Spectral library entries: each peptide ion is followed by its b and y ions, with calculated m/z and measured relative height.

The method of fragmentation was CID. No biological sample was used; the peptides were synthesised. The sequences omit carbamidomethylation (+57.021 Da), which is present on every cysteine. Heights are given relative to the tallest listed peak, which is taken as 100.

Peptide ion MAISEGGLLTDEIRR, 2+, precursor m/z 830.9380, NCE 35
(316.169,5) "b3"
(331.220,1) "y2"
(403.201,4) "b4"
(444.304,22) "y3"
(508.298,4) "y8++"
(532.244,7) "b5"
(536.809,8) "y9++"
(565.320,100) "y10++"
(573.347,88) "y4"
(589.265,14) "b6"
(646.286,8) "b7"
(673.357,32) "y12++"
(688.374,15) "y5"
(729.899,25) "y13++"
(759.371,24) "b8"
(765.418,22) "y14++"
(789.421,17) "y6"
(872.455,11) "b9"
(902.505,16) "y7"
(973.502,11) "b10"
(1015.589,7) "y8"
(1072.611,8) "y9"
(1088.529,23) "b11"
(1129.632,5) "y10"
(1217.572,6) "b12"
(1258.675,5) "y11"
(1330.656,2) "b13"
(1345.707,6) "y12"
(1458.791,2) "y13"
(1486.757,31) "b14"

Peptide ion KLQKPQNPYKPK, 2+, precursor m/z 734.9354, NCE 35
(242.186,4) "b2"
(244.166,28) "y2"
(362.229,1) "b6++"
(370.245,11) "b3"
(372.261,7) "y3"
(467.777,2) "b8++"
(486.269,1) "y8++"
(498.340,36) "b4"
(535.324,5) "y4"
(549.309,16) "b9++"
(550.317,2) "y9++"
(595.393,2) "b5"
(613.356,52) "b10++"
(614.346,14) "y10++"
(632.377,20) "y5"
(661.883,16) "b11++"
(670.888,73) "y11++"
(723.451,9) "b6"
(746.420,3) "y6"
(837.494,27) "b7"
(874.478,2) "y7"
(934.547,3) "b8"
(971.531,95) "y8"
(1097.610,27) "b9"
(1099.626,19) "y9"
(1225.705,100) "b10"
(1227.684,5) "y10"
(1322.758,1) "b11"
(1340.769,1) "y11"

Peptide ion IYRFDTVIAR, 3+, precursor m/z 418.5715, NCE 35
(175.119,7) "y1"
(180.124,5) "y3++"
(217.132,1) "b3++"
(229.658,6) "y4++"
(246.156,14) "y2"
(277.155,4) "b2"
(280.182,2) "y5++"
(337.695,1) "y6++"
(348.179,9) "b5++"
(359.240,76) "y3"
(398.703,13) "b6++"
(433.256,2) "b3"
(448.237,100) "b7++"
(458.309,13) "y4"
(489.280,23) "y8++"
(504.779,16) "b8++"
(540.298,1) "b9++"
(559.356,7) "y5"
(570.812,34) "y9++"
(580.324,2) "b4"
(674.383,1) "y6"
(695.351,6) "b5"
(796.399,9) "b6"
(821.452,1) "y7"
(895.467,4) "b7"

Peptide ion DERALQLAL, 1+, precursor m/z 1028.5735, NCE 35
(316.223,1) "y3"
(401.178,2) "b3"
(444.282,1) "y4"
(472.215,1) "b4"
(557.366,1) "y5"
(585.299,2) "b5"
(628.403,1) "y6"
(713.358,3) "b6"
(784.504,22) "y7"
(826.442,4) "b7"
(897.479,9) "b8"
(913.547,100) "y8"

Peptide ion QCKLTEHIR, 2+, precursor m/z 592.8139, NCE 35
(175.119,8) "y1"
(288.203,100) "y2"
(289.096,3) "b2"
(316.165,7) "b5++"
(328.180,3) "y5++"
(417.191,24) "b3"
(425.262,2) "y3"
(449.216,6) "b7++"
(505.758,6) "b8++"
(528.785,14) "y8++"
(530.276,13) "b4"
(554.305,8) "y4"
(631.323,3) "b5"
(655.352,3) "y5"
(760.366,2) "b6"
(768.436,2) "y6"
(896.531,4) "y7"
(897.425,6) "b7"
(1010.509,6) "b8"
(1056.562,20) "y8"

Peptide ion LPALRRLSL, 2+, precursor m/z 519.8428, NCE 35
(211.144,1) "b2"
(219.134,1) "y2"
(282.181,1) "b3"
(322.714,1) "y5++"
(354.237,4) "b6++"
(379.256,1) "y6++"
(395.265,1) "b4"
(410.779,1) "b7++"
(414.774,1) "y7++"
(454.295,6) "b8++"
(463.301,100) "y8++"
(488.319,3) "y4"
(551.366,1) "b5"
(644.420,1) "y5"
(707.468,1) "b6"
(757.504,1) "y6"
(820.552,1) "b7"
(828.541,1) "y7"
(907.584,1) "b8"
(925.594,1) "y8"